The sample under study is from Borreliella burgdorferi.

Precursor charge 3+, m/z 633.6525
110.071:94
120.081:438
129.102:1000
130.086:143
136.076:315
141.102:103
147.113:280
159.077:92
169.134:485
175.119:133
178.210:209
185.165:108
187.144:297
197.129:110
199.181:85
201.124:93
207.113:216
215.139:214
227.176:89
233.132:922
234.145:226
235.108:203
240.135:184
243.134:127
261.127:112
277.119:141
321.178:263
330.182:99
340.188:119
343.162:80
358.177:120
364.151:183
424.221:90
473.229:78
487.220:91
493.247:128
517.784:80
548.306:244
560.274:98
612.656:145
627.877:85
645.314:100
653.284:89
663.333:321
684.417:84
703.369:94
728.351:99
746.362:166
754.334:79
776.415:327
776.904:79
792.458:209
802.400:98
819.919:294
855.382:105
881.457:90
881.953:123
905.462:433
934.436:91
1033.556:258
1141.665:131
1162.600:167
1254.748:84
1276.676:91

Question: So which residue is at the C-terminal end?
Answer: Lysine, symbol K.

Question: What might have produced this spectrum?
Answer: M(+15.99)ISFELEKEIDNLSSK (0.99)

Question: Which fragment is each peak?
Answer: 120.08 Imm-F, 129.10 y1-H2O, 130.09 y1-NH3, 147.11 y1, 197.13 b2-CH4SO, 233.13 a2, 234.15 y2, 261.13 b2, 321.18 y3, 343.16 int(IDN), 364.15 int(SFE), 548.31 y5, 560.27 b5-CH4SO, 663.33 y6, 776.42 y7, 802.40 b7-CH4SO, 819.92 y14^2+, 905.46 y8, 1033.56 y9, 1162.60 y10

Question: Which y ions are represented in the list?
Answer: y1, y2, y3, y5, y6, y7, y8, y9, y10 and y14.